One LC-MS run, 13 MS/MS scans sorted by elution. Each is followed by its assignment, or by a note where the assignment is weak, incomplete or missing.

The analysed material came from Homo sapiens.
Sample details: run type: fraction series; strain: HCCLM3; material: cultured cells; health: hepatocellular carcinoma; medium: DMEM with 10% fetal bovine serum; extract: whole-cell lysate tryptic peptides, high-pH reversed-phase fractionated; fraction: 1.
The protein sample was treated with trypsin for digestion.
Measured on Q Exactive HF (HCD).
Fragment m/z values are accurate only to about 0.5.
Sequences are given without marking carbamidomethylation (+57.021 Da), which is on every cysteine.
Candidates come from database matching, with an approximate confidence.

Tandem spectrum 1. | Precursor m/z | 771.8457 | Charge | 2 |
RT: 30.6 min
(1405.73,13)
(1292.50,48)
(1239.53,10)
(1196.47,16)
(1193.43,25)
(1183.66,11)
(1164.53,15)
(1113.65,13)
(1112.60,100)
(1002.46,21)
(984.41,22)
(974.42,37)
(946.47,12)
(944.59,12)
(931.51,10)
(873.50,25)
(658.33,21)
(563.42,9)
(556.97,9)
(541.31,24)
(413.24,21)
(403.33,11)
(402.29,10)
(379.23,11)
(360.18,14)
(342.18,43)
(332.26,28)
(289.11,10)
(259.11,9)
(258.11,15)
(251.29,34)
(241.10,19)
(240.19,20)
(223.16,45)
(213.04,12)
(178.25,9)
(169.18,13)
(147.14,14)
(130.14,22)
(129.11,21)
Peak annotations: nothing assigned
Peptide: no reliable match

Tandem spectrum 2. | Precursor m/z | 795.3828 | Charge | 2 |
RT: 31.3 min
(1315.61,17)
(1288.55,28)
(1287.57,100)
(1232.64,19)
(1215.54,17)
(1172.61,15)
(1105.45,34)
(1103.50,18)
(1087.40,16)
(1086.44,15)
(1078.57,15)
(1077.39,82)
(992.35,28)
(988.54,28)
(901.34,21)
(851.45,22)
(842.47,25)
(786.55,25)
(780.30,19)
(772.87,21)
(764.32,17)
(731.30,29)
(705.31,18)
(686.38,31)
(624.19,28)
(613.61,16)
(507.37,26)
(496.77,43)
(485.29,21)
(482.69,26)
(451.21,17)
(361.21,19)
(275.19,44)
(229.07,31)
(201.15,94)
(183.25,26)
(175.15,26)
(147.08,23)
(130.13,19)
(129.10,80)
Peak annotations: nothing assigned
Peptide: not identified

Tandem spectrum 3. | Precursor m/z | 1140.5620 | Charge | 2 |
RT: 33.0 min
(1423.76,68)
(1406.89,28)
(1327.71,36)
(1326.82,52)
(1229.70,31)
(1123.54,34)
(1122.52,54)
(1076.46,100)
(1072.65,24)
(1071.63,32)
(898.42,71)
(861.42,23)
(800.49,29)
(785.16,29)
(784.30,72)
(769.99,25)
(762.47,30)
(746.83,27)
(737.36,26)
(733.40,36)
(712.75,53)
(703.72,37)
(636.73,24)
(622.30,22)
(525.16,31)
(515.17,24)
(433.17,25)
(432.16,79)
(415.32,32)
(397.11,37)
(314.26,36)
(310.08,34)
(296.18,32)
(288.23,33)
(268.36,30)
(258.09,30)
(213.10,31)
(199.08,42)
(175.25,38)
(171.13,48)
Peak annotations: 171.13 a2, 175.25 y1, 199.08 b2, 310.08 b3-H2O, 397.11 b4-H2O, 415.32 b4, 432.16 y3, 433.17 y3 13C, 515.17 a5, 525.16 b5-H2O, 622.30 b6-H2O, 712.75 y13++, 737.36 b7-H2O, 762.47 y6, 861.42 y7, 1071.63 y9, 1072.65 y9 13C, 1229.70 y11, 1326.82 y12, 1327.71 y12 13C, 1406.89 y13-NH3, 1423.76 y13
Peptide: TPESQPDTPPGTPLVSQDEKR via the M+1 peak [very high, 99%]
Matched intensity: 53%
Cleavages seen: 10 of 20
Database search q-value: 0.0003
Protein: Bifunctional polynucleotide phosphatase/kinase (PNKP, Q96T60)
Taxon: Homo sapiens

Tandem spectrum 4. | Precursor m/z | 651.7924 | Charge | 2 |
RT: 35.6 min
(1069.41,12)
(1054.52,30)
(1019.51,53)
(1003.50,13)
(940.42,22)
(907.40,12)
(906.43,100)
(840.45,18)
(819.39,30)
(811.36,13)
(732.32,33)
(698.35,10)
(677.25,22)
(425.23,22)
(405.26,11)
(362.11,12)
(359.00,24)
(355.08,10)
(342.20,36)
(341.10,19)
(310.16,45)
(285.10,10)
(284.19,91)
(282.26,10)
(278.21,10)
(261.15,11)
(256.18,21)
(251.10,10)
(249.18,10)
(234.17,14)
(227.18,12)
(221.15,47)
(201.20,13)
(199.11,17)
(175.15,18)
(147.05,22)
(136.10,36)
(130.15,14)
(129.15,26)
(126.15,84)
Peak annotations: 129.15 y1-H2O, 147.05 y1, 221.15 a2, 234.17 y2, 249.18 b2, 698.35 y6, 811.36 y7, 1054.52 y9, 1069.41 b9
Peptide: TFDQLTPDESK and a sodium ion in place of a proton (+21.982 Da), position not fixed by the fragments [low, 40%]

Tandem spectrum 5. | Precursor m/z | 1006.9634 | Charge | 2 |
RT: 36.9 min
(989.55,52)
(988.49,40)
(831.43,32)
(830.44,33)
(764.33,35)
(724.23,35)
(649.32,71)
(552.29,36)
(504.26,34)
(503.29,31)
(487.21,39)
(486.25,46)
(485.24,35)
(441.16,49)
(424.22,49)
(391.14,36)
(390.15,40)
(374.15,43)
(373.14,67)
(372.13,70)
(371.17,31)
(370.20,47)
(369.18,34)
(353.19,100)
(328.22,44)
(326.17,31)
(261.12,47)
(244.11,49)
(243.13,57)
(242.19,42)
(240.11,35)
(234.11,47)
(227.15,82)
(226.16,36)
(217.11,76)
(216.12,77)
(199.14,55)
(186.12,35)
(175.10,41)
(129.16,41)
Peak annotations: 175.10 y1, 504.26 b4-H2O, 649.32 y6, 724.23 b6, 764.33 y7
Peptide: DRYSSDTTPLLN[Deamidated]GSSQDR [low, 55%]; else LQHAAQMEQKQNDTENK [very low, 5%]

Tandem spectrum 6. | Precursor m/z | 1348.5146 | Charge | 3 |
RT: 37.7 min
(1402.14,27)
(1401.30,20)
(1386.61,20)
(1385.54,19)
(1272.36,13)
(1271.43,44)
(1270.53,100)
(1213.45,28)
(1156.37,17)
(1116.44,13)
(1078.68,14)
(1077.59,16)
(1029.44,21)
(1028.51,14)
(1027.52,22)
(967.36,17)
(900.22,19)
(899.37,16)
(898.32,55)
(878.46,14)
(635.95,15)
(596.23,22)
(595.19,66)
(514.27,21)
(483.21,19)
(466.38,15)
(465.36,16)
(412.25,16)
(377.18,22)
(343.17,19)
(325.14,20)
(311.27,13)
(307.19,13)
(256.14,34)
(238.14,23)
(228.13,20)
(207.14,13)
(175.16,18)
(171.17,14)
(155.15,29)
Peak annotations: 171.17 b2-H2O, 175.16 y1, 325.14 b4-H2O, 343.17 b4, 514.27 y8++, 595.19 y4, 596.23 y4 13C, 635.95 y11++, 898.32 y7, 899.37 y7 13C, 1027.52 y8, 1028.51 y8 13C, 1156.37 y9, 1213.45 y10, 1270.53 y11, 1271.43 y11 13C, 1385.54 y12, 1401.30 y24++
Peptide: TSPGTSSAYTSDSPGSYHNEEDEEEDGGEEGMDEQYR via the M+1 peak [high, 85%]; else TSPGTSSAYTSDSPGSYHN[Deamidated]EEDEEEDGGEEGMDEQYR [very low, 5%]
Matched intensity: 56%
Cleavages seen: 10 of 36
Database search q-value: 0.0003
Protein: Nucleus accumbens-associated protein 1 (NACC1, Q96RE7)
Taxon: Homo sapiens

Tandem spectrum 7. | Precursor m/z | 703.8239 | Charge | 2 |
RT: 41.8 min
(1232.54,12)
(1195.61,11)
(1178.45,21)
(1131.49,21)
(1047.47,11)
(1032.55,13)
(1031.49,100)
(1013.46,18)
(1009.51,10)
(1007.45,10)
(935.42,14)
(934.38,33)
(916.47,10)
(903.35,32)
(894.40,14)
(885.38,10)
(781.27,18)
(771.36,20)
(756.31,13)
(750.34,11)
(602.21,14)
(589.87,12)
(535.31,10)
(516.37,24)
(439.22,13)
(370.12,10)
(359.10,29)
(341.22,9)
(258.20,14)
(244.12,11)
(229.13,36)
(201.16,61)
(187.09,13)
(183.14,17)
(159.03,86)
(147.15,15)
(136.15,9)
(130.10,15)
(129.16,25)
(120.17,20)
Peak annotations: 120.17 imm. F, 129.16 y1-H2O, 136.15 imm. Y, 147.15 y1, 201.16 a2, 229.13 b2, 258.20 y2-H2O, 516.37 y8++, 589.87 y9++, 771.36 y6, 916.47 b7, 934.38 y7, 935.42 y7 13C, 1013.46 y8-H2O, 1031.49 y8, 1032.55 y8 13C, 1131.49 b9, 1178.45 y9, 1232.54 a10
Peptide: DLFPYEESKEK plus a sodium ion in place of a proton (+21.982 Da), site not determined [high, 90%]
Protein: Hepatoma-derived growth factor (HDGF, P51858)
Taxon: Homo sapiens

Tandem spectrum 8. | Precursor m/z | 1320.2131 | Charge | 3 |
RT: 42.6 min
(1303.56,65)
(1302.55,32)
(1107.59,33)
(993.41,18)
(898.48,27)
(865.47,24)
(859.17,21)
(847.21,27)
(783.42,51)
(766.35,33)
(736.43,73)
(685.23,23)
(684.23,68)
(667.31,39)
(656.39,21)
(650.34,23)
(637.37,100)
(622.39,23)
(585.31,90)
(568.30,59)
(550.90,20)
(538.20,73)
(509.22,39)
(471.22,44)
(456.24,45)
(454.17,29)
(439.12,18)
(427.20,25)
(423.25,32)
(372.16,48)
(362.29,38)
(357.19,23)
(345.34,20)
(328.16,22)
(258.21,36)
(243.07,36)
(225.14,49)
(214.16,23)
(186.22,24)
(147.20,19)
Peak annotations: 147.20 y1, 214.16 b4++, 225.14 b2, 345.34 y3-NH3, 362.29 y3, 427.20 b4, 454.17 y8++, 509.22 y4, 622.39 y5, 859.17 b8
Peptide: SHSDSESEYSASNSEDDEGVAQEHEEDTNAVIFSQK via the M+1 peak [low, 60%]

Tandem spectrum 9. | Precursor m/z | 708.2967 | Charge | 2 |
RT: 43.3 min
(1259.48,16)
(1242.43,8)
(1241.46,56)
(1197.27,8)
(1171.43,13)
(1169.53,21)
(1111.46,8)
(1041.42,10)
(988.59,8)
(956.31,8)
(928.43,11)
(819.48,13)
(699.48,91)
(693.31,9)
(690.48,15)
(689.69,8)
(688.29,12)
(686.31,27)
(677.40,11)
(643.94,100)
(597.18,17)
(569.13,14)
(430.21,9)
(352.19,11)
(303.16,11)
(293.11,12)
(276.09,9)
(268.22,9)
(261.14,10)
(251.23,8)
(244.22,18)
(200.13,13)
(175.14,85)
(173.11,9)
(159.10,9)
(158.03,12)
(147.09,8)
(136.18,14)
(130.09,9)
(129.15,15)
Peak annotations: 158.03 y1-NH3, 175.14 y1, 597.18 b6, 643.94 y12++, 688.29 y6, 699.48 prec-H2O++, 819.48 y7, 956.31 b9, 1041.42 a10, 1111.46 y10-NH3, 1241.46 b12, 1242.43 b12 13C
Peptide: EGTGTEMPMIGDR plus a sodium ion in place of a proton (+21.982 Da), site not determined [very low, 35%]

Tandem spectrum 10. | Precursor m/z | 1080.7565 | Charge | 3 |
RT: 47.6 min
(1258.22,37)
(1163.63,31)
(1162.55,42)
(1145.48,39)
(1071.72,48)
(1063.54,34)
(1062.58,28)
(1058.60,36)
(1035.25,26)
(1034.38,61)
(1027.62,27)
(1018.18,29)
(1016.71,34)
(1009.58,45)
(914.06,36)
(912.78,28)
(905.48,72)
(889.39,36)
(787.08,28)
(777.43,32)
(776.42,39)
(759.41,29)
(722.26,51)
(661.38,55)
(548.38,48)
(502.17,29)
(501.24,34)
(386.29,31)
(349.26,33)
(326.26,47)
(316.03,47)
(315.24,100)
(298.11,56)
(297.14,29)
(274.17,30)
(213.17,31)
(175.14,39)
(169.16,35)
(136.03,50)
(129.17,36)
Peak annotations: 136.03 imm. Y, 175.14 y1, 274.17 y2, 548.38 y4, 661.38 y5, 759.41 y6-NH3, 776.42 y6, 905.48 y7, 1018.18 y25-NH3+++ or y25-H2O+++, 1034.38 y8, 1035.25 y8 13C, 1162.55 y9, 1163.63 y9 13C
Peptide: GLDSYQRDDEDGDDMDSYQEEDLNCVR via the M+1 peak [high, 90%]
Matched intensity: 34%
Cleavages seen: 8 of 26
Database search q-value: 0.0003
Protein: Kinesin-like protein KIF13A (KIF13A, Q9H1H9)
Taxon: Homo sapiens

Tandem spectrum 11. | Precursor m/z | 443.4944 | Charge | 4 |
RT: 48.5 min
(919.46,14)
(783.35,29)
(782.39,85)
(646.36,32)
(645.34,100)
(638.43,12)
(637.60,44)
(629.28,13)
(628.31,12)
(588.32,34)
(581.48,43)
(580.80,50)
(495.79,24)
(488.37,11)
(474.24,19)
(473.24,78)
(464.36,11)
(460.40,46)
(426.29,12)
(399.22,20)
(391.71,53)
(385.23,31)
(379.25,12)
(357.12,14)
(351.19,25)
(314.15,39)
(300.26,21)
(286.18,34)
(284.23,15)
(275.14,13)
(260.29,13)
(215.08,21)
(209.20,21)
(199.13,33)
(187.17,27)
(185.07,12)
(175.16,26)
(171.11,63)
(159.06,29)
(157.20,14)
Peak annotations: 157.20 y1-H2O, 171.11 a2, 175.16 y1, 199.13 b2, 286.18 a3, 314.15 b3, 385.23 b4, 391.71 b8++ or y7++, 399.22 y3-NH3, 460.40 y8++, 473.24 y4, 474.24 y4 13C, 495.79 y9++ or b10++, 580.80 y11++, 588.32 y5, 628.31 y6-NH3, 637.60 y12++, 645.34 y6, 646.36 y6 13C, 782.39 y7, 783.35 y7 13C, 919.46 y8
Peptide: VVDAILGLAHHGN[Deamidated]GQLR [high, 95%]
Matched intensity: 73%
Cleavages seen: 11 of 16
Protein: Probable cysteine--tRNA ligase, mitochondrial (CARS2, Q9HA77)
Taxon: Homo sapiens

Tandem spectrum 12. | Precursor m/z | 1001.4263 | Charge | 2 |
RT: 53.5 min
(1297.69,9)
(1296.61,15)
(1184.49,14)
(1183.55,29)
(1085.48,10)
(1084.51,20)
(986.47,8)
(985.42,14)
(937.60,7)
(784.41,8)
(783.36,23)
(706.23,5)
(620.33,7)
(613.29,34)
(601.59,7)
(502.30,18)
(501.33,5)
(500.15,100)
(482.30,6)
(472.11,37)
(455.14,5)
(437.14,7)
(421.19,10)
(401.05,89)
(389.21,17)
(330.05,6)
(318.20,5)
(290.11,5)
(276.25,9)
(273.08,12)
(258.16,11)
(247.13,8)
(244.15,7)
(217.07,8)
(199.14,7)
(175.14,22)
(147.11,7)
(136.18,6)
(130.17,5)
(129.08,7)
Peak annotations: 136.18 imm. Y, 175.14 y1, 199.14 b2-H2O, 217.07 b2, 273.08 y2-NH3, 290.11 y2, 330.05 b3-H2O, 421.19 y3, 620.33 y5, 706.23 b6, 783.36 y6, 784.41 y6 13C, 985.42 y8, 986.47 y8 13C, 1084.51 y9, 1085.48 y9 13C, 1183.55 y10, 1184.49 y10 13C, 1296.61 y11, 1297.69 y11 13C
Peptide: TDMDN[Deamidated]QIVVSDYAQMDR [moderate, 80%]; else TDMDNQ[Deamidated]IVVSDYAQMDR [very low, 20%]
Protein: T-complex protein 1 subunit delta (CCT4, P50991)
Taxon: Homo sapiens

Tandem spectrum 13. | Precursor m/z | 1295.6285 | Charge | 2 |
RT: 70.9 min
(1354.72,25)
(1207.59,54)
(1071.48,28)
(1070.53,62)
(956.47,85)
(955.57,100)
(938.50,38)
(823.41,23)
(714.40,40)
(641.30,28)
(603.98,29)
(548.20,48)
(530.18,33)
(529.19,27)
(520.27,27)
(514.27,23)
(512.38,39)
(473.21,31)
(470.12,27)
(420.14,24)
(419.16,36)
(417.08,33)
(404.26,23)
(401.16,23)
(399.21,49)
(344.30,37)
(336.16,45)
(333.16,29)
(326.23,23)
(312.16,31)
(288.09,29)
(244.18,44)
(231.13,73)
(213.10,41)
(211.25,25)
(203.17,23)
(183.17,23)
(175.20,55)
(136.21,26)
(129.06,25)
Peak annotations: 175.20 y1, 312.16 y2, 336.16 b3, 399.21 y3, 419.16 b4-H2O, 512.38 y4, 548.20 b5-H2O, 714.40 y6, 938.50 b17++ or y8-NH3, 955.57 y8, 1070.53 y9, 1071.48 y9 13C, 1207.59 y10, 1354.72 y11
Peptide: MGFTELPLTGSTFHDQIAMLSHR via the M+1 peak [high, 90%]
Matched intensity: 44%
Cleavages seen: 10 of 22
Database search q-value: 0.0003